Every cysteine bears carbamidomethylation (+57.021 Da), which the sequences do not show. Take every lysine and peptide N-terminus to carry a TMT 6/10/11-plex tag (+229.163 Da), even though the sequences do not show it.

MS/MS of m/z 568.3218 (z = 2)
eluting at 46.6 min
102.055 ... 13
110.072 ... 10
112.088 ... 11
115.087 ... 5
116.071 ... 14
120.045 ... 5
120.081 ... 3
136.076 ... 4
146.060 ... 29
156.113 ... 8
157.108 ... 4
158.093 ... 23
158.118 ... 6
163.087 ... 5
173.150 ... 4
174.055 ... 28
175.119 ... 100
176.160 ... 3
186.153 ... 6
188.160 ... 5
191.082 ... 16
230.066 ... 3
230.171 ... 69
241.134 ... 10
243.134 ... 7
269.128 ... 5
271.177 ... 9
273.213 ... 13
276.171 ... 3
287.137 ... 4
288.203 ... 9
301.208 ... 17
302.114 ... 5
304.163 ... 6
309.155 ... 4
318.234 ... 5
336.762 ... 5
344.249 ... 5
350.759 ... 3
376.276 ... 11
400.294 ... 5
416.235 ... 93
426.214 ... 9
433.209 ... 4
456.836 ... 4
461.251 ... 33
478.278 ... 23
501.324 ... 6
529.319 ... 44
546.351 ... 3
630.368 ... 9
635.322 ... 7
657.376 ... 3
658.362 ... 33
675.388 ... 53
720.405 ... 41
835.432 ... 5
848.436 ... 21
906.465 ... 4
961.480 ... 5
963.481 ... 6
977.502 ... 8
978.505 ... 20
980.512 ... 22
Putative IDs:
#1 ADLEW[Trp->Kynurenin]LR	fairly confident, 90%
Mods: oxidation to kynurenine on W5 | Precursor error: +4.8 ppm | Matched intensity: 62% | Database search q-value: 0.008 | Species: Mus musculus
Fragment assignments: 102.055 is imm. E, 112.088 is imm. R-NH3, 157.108 is y1-H2O, 158.093 is y1-NH3, 175.119 is y1, 230.171 is cleaved tag, 243.134 is internal LE, 271.177 is y2-NH3, 273.213 is a1, 288.203 is y2, 301.208 is b1, 304.163 is y4++, 416.235 is b2, 433.209 is internal LEW[Trp->Kynurenin], 461.251 is y3-NH3, 478.278 is y3, 501.324 is a3, 529.319 is b3, 630.368 is a4, 658.362 is b4, 720.405 is y5, 835.432 is y6, 848.436 is b5

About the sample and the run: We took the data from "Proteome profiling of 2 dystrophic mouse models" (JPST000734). Species: Mus musculus. Experimental condition: strain: C57BL/6 background; material: tibialis anterior muscle; health: mixed: healthy and Duchenne muscular dystrophy models; time: 16 weeks of age; multiplexed genotypes: wild type, mdx, mdx52 (3 mice each); fraction: IEF fraction 54. The proteins underwent trypsin digestion. Measured on Q Exactive (HCD).